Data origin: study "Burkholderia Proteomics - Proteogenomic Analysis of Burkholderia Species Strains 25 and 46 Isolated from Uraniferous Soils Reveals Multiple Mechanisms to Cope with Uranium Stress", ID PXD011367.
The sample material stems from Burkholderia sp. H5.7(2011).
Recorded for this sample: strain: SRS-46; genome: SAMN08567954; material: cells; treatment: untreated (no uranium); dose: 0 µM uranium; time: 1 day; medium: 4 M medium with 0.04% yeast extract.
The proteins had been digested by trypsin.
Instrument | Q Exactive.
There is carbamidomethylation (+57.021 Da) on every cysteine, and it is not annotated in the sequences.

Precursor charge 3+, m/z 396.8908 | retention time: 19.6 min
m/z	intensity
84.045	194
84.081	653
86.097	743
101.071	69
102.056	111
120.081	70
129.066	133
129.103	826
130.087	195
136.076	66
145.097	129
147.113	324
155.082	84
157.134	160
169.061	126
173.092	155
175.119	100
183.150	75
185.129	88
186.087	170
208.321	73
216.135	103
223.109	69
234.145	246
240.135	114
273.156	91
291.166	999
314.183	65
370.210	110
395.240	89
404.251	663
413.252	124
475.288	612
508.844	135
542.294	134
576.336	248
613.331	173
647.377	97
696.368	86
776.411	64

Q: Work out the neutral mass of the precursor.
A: 1187.651 Da [(m/z − 1.00728) × 3].

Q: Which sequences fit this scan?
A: GQKVEATAIGSK
P(correct): 0.99
Other possibilities: none found

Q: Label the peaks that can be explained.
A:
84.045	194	imm E-H2O
84.081	653	imm K-NH3
86.097	743	imm L/I
101.071	69	imm Q
102.056	111	imm E
120.081	70	n/a
129.066	133	n/a
129.103	826	y1-H2O
130.087	195	y1-NH3
136.076	66	n/a
145.097	129	AT-CO internal
147.113	324	y1
155.082	84	AT-H2O internal
157.134	160	AI-CO internal
169.061	126	b2-NH3
173.092	155	AT internal
175.119	100	n/a
183.150	75	n/a
185.129	88	AI internal
186.087	170	b2
208.321	73	n/a
216.135	103	y2-H2O
223.109	69	n/a
234.145	246	y2
240.135	114	n/a
273.156	91	y3-H2O
291.166	999	y3
314.183	65	b3
370.210	110	n/a
395.240	89	b4-H2O
404.251	663	y4
413.252	124	b4
475.288	612	y5
508.844	135	n/a
542.294	134	b5
576.336	248	y6
613.331	173	b6
647.377	97	y7
696.368	86	b7-H2O
776.411	64	y8